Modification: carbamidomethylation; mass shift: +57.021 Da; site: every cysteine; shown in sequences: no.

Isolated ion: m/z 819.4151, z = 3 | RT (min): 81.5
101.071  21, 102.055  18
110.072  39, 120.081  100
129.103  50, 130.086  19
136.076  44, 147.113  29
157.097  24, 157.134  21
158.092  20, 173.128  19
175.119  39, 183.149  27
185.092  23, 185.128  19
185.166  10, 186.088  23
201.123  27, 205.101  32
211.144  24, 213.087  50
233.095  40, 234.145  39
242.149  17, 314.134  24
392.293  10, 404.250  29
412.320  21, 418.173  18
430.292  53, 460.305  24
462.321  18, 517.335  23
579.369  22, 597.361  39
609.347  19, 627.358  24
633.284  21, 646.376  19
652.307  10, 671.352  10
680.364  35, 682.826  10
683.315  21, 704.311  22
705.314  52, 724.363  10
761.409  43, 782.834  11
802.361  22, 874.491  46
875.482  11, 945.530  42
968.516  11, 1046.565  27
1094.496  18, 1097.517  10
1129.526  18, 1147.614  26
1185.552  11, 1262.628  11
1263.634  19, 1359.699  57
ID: TMANPIIGNGGAPDTTALDELGLSK [0.99]
Modified residues: none | Theoretical neutral mass: 2455.2265 Da | Matched intensity: 40% | Cleavages seen: 14 of 24 | Measured neutral mass: 2455.223 Da
Marked peaks:
mz,ion
147.113,y1
234.145,y2
404.250,y4
517.335,y5
646.376,y6
761.409,y7
874.491,y8
945.530,y9
1046.565,y10
1147.614,y11
1262.628,y12
1359.699,y13
680.364,y13 2+
233.095,b2
418.173,b4
129.103,y1-H2O
130.086,y1-NH3
671.352,y13-H2O 2+
724.363,b7-NH3
205.101,a2
186.088,GGA internal
314.134,PDT internal
102.055,imm E

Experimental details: Biological source: Homo sapiens. Fragmentation by HCD.